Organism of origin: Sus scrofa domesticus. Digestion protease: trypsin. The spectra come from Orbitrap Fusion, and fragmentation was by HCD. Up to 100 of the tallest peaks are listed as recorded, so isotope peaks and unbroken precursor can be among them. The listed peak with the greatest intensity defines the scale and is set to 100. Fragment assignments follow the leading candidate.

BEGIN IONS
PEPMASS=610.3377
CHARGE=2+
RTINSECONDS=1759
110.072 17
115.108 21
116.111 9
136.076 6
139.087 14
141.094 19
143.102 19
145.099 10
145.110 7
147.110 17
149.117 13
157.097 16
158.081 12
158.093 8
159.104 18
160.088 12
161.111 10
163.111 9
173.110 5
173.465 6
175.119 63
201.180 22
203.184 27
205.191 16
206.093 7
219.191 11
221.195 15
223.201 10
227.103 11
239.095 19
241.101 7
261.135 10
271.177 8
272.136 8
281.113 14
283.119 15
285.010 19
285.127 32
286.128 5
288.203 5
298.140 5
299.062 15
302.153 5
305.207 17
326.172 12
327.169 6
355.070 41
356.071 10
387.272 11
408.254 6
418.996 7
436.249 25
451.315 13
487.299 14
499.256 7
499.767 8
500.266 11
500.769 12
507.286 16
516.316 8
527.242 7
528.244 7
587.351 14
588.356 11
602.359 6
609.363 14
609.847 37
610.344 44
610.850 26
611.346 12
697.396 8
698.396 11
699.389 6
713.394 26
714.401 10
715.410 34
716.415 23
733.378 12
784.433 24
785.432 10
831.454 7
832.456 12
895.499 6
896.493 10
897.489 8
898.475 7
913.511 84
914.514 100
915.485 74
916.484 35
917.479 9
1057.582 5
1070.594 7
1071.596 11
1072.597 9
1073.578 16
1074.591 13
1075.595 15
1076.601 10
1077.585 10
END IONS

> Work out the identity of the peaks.
y1 175.119 | y4 487.299 | y6 713.394 | y7 784.433 | b1 436.249 | b2 507.286 | b4 733.378 | b5 832.456 | y1-NH3 158.093 | y2-NH3 272.136 | b6-H2O 913.511 | a1 408.254 | prec++ 610.344 | int(APE) 298.140 | int(PEV) 326.172 | tag reporter 115.108 | tag reporter 116.111 | prec++ M+1 610.850 | y6 M+1 714.401 | y7 M+1 785.432

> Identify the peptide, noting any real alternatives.
(itraq8)-MAPEVVNR, 99%

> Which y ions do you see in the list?
y1, y4, y6 and y7.

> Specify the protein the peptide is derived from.
non-specific serine/threonine protein kinase (RPS6KA2, A0A8D0Y2H9), residues 251 to 258 (shared; other genes: 40).

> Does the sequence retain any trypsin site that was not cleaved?
There are none.

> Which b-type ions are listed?
b1, b2, b4 and b5.